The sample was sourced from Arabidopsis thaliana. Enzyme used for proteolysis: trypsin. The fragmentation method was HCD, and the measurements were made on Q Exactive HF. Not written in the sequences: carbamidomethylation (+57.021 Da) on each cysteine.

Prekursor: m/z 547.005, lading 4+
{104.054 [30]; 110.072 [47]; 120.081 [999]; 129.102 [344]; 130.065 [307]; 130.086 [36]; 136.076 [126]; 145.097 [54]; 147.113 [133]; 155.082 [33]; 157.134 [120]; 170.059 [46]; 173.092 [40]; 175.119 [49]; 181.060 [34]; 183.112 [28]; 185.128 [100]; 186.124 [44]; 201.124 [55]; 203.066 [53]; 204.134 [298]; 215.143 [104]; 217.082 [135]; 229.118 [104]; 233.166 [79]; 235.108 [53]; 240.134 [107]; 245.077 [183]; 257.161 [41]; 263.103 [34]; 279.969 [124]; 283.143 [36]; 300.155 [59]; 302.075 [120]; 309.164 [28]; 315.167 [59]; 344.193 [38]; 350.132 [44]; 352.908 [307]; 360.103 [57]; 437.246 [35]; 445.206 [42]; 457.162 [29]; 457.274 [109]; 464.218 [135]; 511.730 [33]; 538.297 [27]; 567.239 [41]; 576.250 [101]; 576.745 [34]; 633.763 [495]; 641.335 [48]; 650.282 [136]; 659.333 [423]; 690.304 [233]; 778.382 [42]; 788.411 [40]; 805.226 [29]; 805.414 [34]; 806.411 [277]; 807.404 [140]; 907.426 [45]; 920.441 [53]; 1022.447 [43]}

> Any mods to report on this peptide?
No, none to report.

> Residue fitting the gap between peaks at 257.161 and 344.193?
A gap of 87.032 fits serine (S), residue mass 87.032.

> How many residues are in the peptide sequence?
Its length is 19 residues.

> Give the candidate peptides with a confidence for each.
1. KQSISDFLDEDEKADMEGK - 0.99

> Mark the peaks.
120.081: b2-H2O^2+, 633.763: y11^2+, 659.333: b6, 129.102: y1-H2O, 204.134: y2, 806.411: b7, 690.304: y12^2+, 245.077: int(DE), 650.282: y6, 217.082: int(DE-CO), 464.218: y4, 147.113: y1, 457.274: b4, 240.134: b2-NH3, 229.118: int(LD), 576.250: y10^2+, 315.167: y3-H2O, 360.103: int(DED), 201.124: int(SI), 235.108: int(DF-CO), 203.066: int(SD), 641.335: b6-H2O, 907.426: y8, 350.132: int(SDF), 186.124: y2-H2O, 1022.447: y9, 445.206: y8-H2O^2+, 778.382: y7, 257.161: b2, 567.239: y10-H2O^2+, 344.193: b3, 130.086: y1-NH3, 263.103: int(DF), 511.730: y9^2+, 104.054: imm. M, 183.112: int(SI-H2O)

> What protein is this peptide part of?
G patch domain-containing protein TGH (TGH, Q8GXN9), residues 94 to 112 (other genes whose proteins hold it: 4).

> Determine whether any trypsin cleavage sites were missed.
2 found, after K1 and K13.

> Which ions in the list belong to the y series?
y1, y2, y4, y6, y7, y8, y9, y10, y11 and y12.